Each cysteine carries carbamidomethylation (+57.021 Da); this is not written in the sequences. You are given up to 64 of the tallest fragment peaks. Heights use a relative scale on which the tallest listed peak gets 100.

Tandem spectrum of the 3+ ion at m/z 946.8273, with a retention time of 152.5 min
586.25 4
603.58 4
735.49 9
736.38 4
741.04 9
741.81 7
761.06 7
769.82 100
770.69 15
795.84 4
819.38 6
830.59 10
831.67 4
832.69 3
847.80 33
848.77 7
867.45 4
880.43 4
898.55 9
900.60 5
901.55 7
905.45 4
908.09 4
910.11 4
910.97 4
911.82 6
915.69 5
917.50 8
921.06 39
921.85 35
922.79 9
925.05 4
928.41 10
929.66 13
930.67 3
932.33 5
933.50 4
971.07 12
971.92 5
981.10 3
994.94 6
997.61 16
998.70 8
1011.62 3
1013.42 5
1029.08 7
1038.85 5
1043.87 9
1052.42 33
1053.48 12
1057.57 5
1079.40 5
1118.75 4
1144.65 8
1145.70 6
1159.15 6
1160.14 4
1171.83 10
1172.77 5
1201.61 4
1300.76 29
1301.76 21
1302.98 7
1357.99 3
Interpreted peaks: 603.58 (y6), 830.59 (y8 +NI), 929.66 (y9 +V), 769.82 (y15(2+)), 847.80 (y17(2+) +GV), 971.07 (y19(2+) +VF), 1052.42 (y20(2+) +Y), 735.49 (b6), 898.55 (b7 +Y), 997.61 (b8 +V), 1144.65 (b9 +F), 1201.61 (b10 +G), 1300.76 (b11 +V), 1118.75 (b20(2+)), 1043.87 (y20-18(2+)), 736.38 (b6 iso1), 831.67 (y8 iso1), 930.67 (y9 iso1), 998.70 (b8 iso1), 1145.70 (b9 iso1), 1301.76 (b11 iso1)
Candidate sequences: {"EDYLDVYVFGVGPLVN[+0.9840]QVNINALASK": "likely, 80%", "EDYLDVYVFGVGPLVNQ[+0.9840]VNINALASK": "long shot, 5%", "another sequence or form": "long shot, 15%"}
The fragments leave the site open.
From protein: Complement factor B (CFB, P00751) | Protein positions: 420-445 | Measured neutral mass: 2837.460 Da

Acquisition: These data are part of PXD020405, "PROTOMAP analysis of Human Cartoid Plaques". The sample originates from Homo sapiens. The proteins underwent trypsin digestion. Fragmentation = CID. Low-resolution MS/MS; allow 0.5 m/z on fragment masses.